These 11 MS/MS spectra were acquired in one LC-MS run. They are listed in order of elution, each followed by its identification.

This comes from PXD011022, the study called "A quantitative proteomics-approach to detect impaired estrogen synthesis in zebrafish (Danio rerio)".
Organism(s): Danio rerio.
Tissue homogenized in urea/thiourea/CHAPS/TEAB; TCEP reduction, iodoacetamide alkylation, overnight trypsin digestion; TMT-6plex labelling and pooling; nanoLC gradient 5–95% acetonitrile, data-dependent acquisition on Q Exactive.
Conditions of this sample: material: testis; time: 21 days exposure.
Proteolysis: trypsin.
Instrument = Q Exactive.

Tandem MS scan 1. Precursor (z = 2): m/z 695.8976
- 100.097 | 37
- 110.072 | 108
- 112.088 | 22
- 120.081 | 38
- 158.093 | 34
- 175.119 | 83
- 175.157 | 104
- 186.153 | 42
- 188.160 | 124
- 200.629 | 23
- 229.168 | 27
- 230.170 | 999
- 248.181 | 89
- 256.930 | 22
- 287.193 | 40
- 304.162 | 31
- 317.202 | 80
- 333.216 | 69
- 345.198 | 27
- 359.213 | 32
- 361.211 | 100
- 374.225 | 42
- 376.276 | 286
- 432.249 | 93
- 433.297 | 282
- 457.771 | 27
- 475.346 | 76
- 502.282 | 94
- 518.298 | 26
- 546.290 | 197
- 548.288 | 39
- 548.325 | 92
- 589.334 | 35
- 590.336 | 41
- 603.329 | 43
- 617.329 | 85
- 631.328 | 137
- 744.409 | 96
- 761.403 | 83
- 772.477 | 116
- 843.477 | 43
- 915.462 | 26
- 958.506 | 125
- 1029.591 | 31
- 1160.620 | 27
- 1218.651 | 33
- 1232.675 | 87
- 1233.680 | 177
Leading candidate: [+229.1629]-SGQELVDGK[+229.1629], 99%
Peak labels: tag ion at 230.170 | y1 at 376.276 | y2 at 433.297 | b4 at 631.328 | b7 at 958.506 | b5 at 744.409 | b3 at 502.282 | y3 at 548.325 | b1 at 317.202 | b6 at 843.477 | a4 at 603.329 | b2 at 374.225

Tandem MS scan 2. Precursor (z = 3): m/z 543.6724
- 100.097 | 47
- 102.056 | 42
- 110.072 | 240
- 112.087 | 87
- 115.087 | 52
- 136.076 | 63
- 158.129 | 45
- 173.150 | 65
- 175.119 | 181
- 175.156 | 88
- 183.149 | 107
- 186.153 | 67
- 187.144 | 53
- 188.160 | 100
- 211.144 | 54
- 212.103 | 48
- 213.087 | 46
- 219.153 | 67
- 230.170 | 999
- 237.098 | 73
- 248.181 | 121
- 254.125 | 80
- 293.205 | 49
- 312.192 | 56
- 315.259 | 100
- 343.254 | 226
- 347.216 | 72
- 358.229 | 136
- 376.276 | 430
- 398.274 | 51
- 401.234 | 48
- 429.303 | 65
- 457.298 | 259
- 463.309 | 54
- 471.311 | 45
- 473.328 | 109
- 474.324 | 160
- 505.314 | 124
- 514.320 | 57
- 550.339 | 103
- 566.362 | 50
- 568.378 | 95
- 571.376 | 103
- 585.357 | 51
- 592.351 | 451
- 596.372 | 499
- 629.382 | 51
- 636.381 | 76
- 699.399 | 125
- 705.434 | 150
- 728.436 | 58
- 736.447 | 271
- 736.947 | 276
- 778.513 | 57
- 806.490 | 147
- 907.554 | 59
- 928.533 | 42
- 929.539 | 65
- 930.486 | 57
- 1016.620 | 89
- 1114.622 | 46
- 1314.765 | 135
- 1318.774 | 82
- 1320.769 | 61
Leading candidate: [+229.1629]-LNRPLTLSEK[+229.1629], 99%
Peak labels: tag ion at 230.170 | b3-NH3 at 596.372 | y3 at 592.351 | y1 at 376.276 | b2 at 457.298 | b1 at 343.254 | y4 at 705.434 | y5 at 806.490 | y2 at 505.314 | a1 at 315.259 | y7 at 1016.620 | imm. R-NH3 at 112.087 | b4-NH3 2+ at 347.216 | a2 at 429.303 | b6-NH3 at 907.554 | internal PLT at 312.192 | imm. E at 102.056

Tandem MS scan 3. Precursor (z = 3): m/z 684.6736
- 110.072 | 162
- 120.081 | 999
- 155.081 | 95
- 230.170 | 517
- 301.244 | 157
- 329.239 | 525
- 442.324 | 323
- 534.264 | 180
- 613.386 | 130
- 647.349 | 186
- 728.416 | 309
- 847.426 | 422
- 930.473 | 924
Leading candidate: [+229.1629]-VIGNDSDFQAELSGAGSR, 90%
Peak labels: imm. F at 120.081 | b7 at 930.473 | b1 at 329.239 | tag ion at 230.170 | y9 at 847.426 | b2 at 442.324 | b5 at 728.416 | y7 at 647.349 | y6 at 534.264 | a1 at 301.244 | b4 at 613.386

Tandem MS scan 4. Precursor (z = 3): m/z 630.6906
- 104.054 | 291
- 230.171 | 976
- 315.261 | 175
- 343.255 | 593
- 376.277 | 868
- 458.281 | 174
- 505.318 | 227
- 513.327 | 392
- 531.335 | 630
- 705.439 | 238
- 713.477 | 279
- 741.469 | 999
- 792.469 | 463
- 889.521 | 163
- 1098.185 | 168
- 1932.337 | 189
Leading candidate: [+229.1629]-ITSPLMEPSSIEK[+229.1629], 99%
Peak labels: b5 at 741.469 | tag ion at 230.171 | y1 at 376.277 | b3 at 531.335 | b1 at 343.255 | y5 at 792.469 | b3-H2O at 513.327 | imm. M at 104.054 | a5 at 713.477 | y4 at 705.439 | y2 at 505.318 | a1 at 315.261 | y6 at 889.521

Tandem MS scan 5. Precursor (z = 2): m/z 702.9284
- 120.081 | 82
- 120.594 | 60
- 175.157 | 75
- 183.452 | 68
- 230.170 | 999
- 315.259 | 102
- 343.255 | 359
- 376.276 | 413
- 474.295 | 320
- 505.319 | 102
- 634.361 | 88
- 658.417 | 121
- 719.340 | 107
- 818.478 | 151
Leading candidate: [+229.1629]-LMIALEEK[+229.1629], 99%
Peak labels: tag ion at 230.170 | y1 at 376.276 | b1 at 343.255 | b2 at 474.295 | y5 at 818.478 | b4 at 658.417 | a1 at 315.259 | y2 at 505.319 | y3 at 634.361

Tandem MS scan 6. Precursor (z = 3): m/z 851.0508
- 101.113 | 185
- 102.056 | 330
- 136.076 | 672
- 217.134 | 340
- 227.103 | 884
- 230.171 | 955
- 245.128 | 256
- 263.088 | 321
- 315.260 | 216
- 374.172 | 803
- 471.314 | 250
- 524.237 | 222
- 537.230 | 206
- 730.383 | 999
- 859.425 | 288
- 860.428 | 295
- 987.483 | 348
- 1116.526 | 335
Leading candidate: [+229.1629]-IEEEEQEPEAPEPFEYIDE, 90%
Peak labels: b4 at 730.383 | tag ion at 230.171 | internal EP at 227.103 | internal EPF at 374.172 | imm. Y at 136.076 | b6 at 987.483 | internal PF-CO at 217.134 | b7 at 1116.526 | imm. E at 102.056 | y2 at 263.088 | b5 isotope at 860.428 | b5 at 859.425 | internal PF at 245.128 | internal PEAPE at 524.237 | a1 at 315.260

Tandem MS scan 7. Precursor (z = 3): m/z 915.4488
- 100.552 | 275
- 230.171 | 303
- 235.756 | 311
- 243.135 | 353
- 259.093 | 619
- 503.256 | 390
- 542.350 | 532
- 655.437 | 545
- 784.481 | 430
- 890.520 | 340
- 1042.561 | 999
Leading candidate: [+229.1629]-IAQLEEELEEEQNNTELVNDR, 90%
Peak labels: b7 at 1042.561 | internal EE at 259.093 | b4 at 655.437 | b3 at 542.350 | b5 at 784.481 | y4 at 503.256 | internal LE at 243.135 | tag ion at 230.171

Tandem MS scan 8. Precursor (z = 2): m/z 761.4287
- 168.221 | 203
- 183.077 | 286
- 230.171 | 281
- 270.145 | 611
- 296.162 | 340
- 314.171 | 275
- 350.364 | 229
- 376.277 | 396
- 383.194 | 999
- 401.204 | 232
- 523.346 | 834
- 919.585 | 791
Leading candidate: [+42.0106]-ASLSMAPVSIFK[+229.1629], 90%
Peak labels: b4-H2O at 383.194 | y2 at 523.346 | y6 at 919.585 | y1 at 376.277 | b3-H2O at 296.162 | b2-H2O at 183.077 | tag ion at 230.171 | b3 at 314.171 | b4 at 401.204

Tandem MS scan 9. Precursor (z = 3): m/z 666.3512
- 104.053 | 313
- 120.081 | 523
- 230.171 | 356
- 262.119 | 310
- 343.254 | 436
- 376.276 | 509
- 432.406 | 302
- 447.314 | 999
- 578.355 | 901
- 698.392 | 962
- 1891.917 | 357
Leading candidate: [+229.1629]-LPEEFNMSELMAK[+229.1629], 90%
Peak labels: y2 at 447.314 | b4 at 698.392 | y3 at 578.355 | imm. F at 120.081 | y1 at 376.276 | b1 at 343.254 | tag ion at 230.171 | imm. M at 104.053 | internal FN at 262.119

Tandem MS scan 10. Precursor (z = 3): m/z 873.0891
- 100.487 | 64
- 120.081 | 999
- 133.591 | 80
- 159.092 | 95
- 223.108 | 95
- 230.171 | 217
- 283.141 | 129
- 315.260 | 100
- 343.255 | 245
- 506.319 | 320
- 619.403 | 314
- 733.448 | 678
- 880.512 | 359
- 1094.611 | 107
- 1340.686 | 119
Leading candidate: [+229.1629]-IYINFVDMDPANVAWNNSTFG, 90%
Peak labels: imm. F at 120.081 | b4 at 733.448 | b5 at 880.512 | b2 at 506.319 | b3 at 619.403 | b1 at 343.255 | tag ion at 230.171 | internal PAN at 283.141 | b9 at 1340.686 | b7 at 1094.611 | a1 at 315.260 | y2 at 223.108 | imm. W at 159.092

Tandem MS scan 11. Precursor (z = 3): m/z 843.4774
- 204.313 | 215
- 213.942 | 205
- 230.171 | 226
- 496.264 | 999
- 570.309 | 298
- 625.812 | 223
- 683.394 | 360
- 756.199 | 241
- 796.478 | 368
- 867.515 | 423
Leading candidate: [+229.1629]-NPEILAITPILLDALTDPSHR, 90%
Peak labels: y4 at 496.264 | b6 at 867.515 | b5 at 796.478 | b4 at 683.394 | b3 at 570.309 | tag ion at 230.171